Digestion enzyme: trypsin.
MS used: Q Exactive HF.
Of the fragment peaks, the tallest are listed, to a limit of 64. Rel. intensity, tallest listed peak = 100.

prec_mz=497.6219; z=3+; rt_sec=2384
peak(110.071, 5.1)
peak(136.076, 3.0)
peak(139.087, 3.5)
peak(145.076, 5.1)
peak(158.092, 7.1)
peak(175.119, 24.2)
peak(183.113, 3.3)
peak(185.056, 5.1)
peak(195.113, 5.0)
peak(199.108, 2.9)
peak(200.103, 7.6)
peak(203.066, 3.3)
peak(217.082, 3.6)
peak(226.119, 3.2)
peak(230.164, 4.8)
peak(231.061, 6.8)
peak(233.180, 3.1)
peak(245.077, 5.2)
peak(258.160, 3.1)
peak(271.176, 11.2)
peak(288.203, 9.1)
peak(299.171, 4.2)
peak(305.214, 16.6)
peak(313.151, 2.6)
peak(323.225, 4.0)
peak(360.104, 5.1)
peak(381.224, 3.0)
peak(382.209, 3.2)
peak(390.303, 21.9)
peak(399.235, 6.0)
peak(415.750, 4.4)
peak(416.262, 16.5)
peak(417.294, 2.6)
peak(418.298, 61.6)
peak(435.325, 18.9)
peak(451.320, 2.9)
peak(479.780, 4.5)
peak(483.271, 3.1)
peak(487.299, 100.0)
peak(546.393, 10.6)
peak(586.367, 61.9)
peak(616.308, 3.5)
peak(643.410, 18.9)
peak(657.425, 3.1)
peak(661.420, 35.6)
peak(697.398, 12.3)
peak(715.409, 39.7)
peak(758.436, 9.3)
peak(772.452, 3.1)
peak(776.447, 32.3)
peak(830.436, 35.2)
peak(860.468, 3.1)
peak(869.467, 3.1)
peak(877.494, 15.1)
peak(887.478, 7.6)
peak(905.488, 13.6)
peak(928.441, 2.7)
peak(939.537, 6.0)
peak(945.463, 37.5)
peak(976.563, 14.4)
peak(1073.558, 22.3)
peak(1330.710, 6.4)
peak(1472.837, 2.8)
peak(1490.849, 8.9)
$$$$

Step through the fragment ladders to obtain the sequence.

Precursor m/z 497.6219, charge 3+, neutral mass 1489.844 Da.

The y ladder begins at 19.018 (water plus a proton) and is read from the C-terminus:
y1 175.119: +156.101 = R
y2 288.203: +113.084 = L/I
y3 416.262: +128.059 = Q
y4 487.299: +71.037 = A
y5 586.367: +99.068 = V
y6 715.409: +129.042 = E
y7 830.436: +115.027 = D
y8 945.463: +115.027 = D
Spacing between the final y ion and MH+: 545.39 = a gap consistent with K(+304.21) + L/I

Take a proton (1.007) as the start and read the b series from the N-terminus:
b2 546.393: +545.386 = a gap consistent with K(+304.21) + L/I
b3 661.420: +115.027 = D
b4 776.447: +115.027 = D
b5 905.488: +129.041 = E

These singly charged ions give only part of the sequence: <gap 545.386>DDEVAQLR. Mass does not tell L from I, so L stands for either.

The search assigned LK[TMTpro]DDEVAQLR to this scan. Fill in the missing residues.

- LK[TMTpro]: calculated 545.386, observed 545.386
The whole peptide comes to 1489.842 Da, against 1489.844 measured.

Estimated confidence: 99%
Matched peaks: 158.092 is y1-NH3 | 175.119 is y1 | 200.103 is internal AQ | 203.066 is internal DD-CO | 217.082 is internal DE-CO | 231.061 is internal DD | 245.077 is internal DE | 271.176 is y2-NH3 | 288.203 is y2 | 299.171 is internal VAQ | 305.214 is intact tag | 360.104 is internal DDE | 399.235 is y3-NH3 | 416.262 is y3 | 487.299 is y4 | 546.393 is b2 | 586.367 is y5 | 643.410 is b3-H2O | 661.420 is b3 | 697.398 is y6-H2O | 715.409 is y6 | 758.436 is b4-H2O | 776.447 is b4 | 830.436 is y7 | 877.494 is a5 | 887.478 is b5-H2O | 905.488 is b5 | 928.441 is y8-NH3 | 945.463 is y8 | 1490.849 is precursor